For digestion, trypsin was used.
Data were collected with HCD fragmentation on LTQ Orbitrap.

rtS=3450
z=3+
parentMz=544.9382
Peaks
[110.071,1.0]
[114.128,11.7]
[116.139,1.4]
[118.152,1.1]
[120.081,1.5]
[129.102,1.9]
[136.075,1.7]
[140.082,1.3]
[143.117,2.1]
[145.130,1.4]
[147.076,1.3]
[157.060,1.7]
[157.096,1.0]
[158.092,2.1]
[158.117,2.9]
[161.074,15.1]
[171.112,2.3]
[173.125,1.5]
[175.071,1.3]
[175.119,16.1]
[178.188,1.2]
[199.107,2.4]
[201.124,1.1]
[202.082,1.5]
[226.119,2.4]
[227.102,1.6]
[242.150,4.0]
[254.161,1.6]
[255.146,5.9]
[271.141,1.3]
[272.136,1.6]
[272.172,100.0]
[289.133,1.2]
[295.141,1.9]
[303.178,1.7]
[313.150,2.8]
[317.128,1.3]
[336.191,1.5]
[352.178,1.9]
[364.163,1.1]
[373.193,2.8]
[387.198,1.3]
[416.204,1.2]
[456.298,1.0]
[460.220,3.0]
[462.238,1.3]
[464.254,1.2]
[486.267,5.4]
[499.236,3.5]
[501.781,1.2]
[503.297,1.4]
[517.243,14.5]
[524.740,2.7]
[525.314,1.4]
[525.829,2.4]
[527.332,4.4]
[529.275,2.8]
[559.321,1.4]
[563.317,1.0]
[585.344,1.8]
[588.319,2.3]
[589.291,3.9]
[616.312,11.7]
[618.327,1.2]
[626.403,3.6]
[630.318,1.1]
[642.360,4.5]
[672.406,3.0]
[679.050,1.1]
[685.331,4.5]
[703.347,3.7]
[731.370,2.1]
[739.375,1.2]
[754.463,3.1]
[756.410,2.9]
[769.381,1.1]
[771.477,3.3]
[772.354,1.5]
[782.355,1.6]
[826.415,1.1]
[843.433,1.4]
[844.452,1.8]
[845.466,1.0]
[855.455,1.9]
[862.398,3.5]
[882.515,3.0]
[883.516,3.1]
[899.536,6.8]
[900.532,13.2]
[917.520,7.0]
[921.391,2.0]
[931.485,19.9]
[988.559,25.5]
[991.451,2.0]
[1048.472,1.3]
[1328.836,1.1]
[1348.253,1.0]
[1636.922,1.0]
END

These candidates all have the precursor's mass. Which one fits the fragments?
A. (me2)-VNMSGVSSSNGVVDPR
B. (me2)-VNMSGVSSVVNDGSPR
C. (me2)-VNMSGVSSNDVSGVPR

Answer: A
The b and y ion matches total 14 for A, 9 for B and 9 for C.

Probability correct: 90%
Identified fragments: {"129.102": "int. GV-CO", "147.076": "int. SS-CO", "157.060": "int. SS-H2O", "157.096": "int. GV", "158.092": "y1-NH3", "175.071": "int. SS", "175.119": "y1", "202.082": "int. SN", "242.150": "b2", "254.161": "y2-H2O", "255.146": "y2-NH3", "271.141": "int. NGV", "272.172": "y2", "373.193": "b3", "387.198": "y3", "460.220": "b4", "486.267": "y4", "499.236": "b5-H2O", "517.243": "b5", "588.319": "a6", "616.312": "b6", "642.360": "y6", "685.331": "b7-H2O", "703.347": "b7", "739.375": "y7-NH3", "826.415": "y8-NH3", "843.433": "y8", "991.451": "b10", "1048.472": "b11"}